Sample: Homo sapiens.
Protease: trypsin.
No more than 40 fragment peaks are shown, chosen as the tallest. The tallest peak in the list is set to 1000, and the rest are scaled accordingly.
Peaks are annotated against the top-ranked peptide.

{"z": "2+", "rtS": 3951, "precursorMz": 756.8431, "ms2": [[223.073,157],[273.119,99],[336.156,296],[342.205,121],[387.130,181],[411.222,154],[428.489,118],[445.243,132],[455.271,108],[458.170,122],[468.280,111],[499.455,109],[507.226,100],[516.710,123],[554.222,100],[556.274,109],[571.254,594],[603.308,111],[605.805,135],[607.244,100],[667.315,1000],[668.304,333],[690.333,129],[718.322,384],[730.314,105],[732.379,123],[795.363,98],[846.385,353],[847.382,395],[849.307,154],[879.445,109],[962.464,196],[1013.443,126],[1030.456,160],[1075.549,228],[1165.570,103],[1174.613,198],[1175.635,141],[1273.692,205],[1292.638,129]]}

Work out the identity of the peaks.
223.073 y2
336.156 y3
387.130 b3
411.222 internal PEAL
445.243 internal PSFL
458.170 b4
571.254 b5
603.308 y6-CH4SO
667.315 y6
718.322 b6
795.363 y7
846.385 b7
1013.443 b9-NH3
1030.456 b9

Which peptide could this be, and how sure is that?
C[+57.0215]PEALFQPSFLGM[+15.9949]
Posterior probability: 99%

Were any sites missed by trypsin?
No.

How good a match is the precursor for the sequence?
Expected m/z 756.8467; deviation -4.8 ppm.

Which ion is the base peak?
The m/z 667.315 peak is y6, meaning the last 6 residues (PSFLGM), charge 1+.